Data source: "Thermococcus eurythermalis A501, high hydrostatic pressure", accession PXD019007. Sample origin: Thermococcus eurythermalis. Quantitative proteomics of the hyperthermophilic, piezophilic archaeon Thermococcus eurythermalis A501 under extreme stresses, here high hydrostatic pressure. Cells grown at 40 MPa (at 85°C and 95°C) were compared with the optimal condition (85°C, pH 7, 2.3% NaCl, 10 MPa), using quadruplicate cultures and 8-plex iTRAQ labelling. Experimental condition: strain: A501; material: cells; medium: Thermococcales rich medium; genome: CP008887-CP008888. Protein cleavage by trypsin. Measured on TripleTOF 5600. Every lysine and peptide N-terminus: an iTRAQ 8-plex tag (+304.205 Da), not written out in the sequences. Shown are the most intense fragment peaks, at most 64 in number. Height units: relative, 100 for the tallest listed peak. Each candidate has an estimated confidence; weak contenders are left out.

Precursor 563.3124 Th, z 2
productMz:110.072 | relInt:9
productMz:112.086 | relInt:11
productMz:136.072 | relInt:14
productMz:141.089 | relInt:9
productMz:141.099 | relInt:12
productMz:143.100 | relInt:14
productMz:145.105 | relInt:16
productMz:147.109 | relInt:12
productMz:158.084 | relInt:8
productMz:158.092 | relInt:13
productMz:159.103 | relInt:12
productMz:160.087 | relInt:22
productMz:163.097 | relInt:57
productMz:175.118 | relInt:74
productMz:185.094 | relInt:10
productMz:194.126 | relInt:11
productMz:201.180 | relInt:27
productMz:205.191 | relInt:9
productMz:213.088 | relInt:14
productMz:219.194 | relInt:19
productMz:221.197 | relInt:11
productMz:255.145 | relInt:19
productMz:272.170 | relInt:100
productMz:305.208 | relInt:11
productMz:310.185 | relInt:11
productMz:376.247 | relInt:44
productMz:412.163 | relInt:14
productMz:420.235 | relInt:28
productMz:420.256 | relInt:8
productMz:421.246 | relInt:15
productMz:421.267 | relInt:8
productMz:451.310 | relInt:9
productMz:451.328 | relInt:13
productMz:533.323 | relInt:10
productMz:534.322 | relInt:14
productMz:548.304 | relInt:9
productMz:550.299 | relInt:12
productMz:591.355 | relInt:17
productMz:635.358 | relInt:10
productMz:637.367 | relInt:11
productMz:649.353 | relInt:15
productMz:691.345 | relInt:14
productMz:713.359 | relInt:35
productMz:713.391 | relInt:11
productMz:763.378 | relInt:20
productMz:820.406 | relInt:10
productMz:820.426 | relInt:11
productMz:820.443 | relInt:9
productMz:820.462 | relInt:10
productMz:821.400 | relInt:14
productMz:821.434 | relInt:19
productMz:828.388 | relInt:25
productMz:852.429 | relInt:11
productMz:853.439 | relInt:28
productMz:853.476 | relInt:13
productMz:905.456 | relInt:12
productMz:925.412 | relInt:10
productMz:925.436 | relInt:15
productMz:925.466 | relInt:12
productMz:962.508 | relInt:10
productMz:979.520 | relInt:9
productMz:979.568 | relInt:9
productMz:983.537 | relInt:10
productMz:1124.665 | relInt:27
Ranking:
#1 GEAELFR: probable, 90%
PTMs: only the fixed ones; Share of listed intensity explained: 12%; Protein: Proline dipeptidase (TEU_08375, A0A097QV37); Residues: 63-69; Taxon: Thermococcus eurythermalis
Labelled peaks: 175.12: y1 | 691.35: b4 | 534.32: a3 | 158.09: y1-17 | 112.09: imm. R-17 | 635.36: y5